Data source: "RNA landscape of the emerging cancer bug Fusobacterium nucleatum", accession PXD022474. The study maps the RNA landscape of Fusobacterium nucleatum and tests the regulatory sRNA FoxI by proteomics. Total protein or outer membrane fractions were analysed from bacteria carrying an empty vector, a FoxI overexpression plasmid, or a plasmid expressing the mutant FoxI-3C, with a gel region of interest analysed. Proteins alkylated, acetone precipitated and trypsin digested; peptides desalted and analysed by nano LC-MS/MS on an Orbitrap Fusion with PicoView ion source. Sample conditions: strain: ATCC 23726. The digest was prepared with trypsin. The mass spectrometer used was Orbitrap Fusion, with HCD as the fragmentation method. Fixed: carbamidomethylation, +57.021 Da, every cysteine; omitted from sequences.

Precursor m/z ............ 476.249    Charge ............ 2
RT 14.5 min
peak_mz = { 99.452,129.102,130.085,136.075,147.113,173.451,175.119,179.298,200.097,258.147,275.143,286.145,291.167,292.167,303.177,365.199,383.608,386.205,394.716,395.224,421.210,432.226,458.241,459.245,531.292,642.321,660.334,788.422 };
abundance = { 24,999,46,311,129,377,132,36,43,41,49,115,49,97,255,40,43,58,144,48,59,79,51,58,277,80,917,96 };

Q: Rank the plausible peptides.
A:
* YKEVEQR: 0.99

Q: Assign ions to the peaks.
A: 136.075 imm. Y, 175.119 y1, 258.147 int(KE), 275.143 b2-NH3, 292.167 b2, 303.177 y2, 386.205 y6-NH3²⁺, 394.716 y6²⁺, 421.210 b3, 432.226 y3, 531.292 y4, 642.321 y5-H2O, 660.334 y5, 788.422 y6